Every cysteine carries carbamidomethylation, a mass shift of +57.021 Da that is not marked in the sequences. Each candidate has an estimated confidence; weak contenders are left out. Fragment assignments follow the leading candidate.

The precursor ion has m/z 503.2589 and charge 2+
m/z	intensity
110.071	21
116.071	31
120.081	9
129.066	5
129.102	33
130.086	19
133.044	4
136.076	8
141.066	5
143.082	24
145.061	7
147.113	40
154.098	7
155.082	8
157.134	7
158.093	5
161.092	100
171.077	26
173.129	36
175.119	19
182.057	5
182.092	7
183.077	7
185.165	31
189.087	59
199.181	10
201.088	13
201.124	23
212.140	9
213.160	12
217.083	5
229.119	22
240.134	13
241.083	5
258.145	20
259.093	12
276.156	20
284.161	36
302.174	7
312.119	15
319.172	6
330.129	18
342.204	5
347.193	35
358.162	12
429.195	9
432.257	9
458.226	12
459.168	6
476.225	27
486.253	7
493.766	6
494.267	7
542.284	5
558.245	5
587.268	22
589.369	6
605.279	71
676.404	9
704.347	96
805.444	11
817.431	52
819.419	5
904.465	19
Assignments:
147.113,y1 +K
276.156,y2 +E
347.193,y3 +A
605.279,y5 +EE
704.347,y6 +V
817.431,y7 +L
904.465,y8 +S
189.087,b2 +TS
302.174,b3 +L
129.102,y1-18
130.086,y1-17
258.145,y2-18
458.226,y4-18
587.268,y5-18
171.077,b2-18
284.161,b3-18
161.092,a2
173.129,SL-28 internal
183.077,EA-18 internal
185.165,LV-28 internal
201.088,EA internal
201.124,SL internal
213.160,LV internal
229.119,VE internal
241.083,EE-18 internal
259.093,EE internal
312.119,EEA-18 internal
330.129,EEA internal
342.204,LVE internal
358.162,VEE internal
Candidates:
1. TSLVEEAEK	near certain
Modified residues: none; Monoisotopic mass: 1004.5026 Da; Intensity explained: 73%; Order not fixed by the main ion series: none

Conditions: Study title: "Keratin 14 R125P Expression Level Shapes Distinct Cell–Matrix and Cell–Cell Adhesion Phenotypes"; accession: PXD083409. Derived from Homo sapiens. Recorded for this sample: material: integrin adhesion complexes from keratinocytes; time: 72 h culture; extract: DTBP-crosslinked integrin adhesion complex isolation, in-gel trypsin digestion. Digestion: trypsin. Instrument | Q Exactive HF.